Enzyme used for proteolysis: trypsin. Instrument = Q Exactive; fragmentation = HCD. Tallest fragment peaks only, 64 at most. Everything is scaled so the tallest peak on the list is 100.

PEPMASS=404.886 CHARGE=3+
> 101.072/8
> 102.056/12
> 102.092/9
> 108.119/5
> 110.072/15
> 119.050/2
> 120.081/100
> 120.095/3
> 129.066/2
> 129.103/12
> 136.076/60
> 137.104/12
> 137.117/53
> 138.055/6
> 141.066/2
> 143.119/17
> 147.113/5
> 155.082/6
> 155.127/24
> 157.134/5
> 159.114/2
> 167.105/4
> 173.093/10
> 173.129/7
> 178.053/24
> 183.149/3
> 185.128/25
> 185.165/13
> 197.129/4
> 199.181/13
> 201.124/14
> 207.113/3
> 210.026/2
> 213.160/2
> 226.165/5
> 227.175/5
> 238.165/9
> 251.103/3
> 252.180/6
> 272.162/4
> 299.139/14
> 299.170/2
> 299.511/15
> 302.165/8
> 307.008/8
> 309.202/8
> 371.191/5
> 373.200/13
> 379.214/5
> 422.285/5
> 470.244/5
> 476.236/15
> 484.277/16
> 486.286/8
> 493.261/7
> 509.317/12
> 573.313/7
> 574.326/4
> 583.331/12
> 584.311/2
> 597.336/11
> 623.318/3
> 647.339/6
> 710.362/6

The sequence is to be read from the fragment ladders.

Precursor m/z 404.886, charge 3+, neutral mass 1211.636 Da.

y ions, from the C-terminus, starting at water plus a proton (19.018):
y1 155.127: +136.109 = K(+8.01)
y2 302.165: +147.038 = M(+15.99)
y3 373.200: +71.035 = A
y4 486.286: +113.086 = L/I
y5 573.313: +87.027 = S
Remaining mass between the last y ion and MH+: 639.33 = a gap (residues unknown)

Stepping through the b ions from the N-terminus, beginning from a proton (1.007):
b? 379.214: +378.207 = a gap (residues unknown)
b? 493.261: +114.047 = N

From b 493.261, y 573.313 and the neutral mass: 147.08 = F

Result: {378.207}NFSLAM(+15.99)K(+8.01), incomplete where a mass is shown. Leu and Ile weigh the same, so both are written L.

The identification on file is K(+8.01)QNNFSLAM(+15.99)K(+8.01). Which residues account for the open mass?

The gap of 378.207 is K(+8.01)QN, calculated 378.211.
Peptide mass: 1211.630 Da (calculated).

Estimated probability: 99%
Explained peaks:
- 155.127: y1
- 302.165: y2
- 373.200: y3
- 486.286: y4
- 573.313: y5
- 379.214: b3
- 493.261: b4
- 137.117: y1-H2O
- 238.165: y2-CH4SO
- 309.202: y3-CH4SO
- 422.285: y4-CH4SO
- 509.317: y5-CH4SO
- 476.236: b4-NH3
- 272.162: internal-SLA
- 101.072: immonium Q
- 120.081: immonium F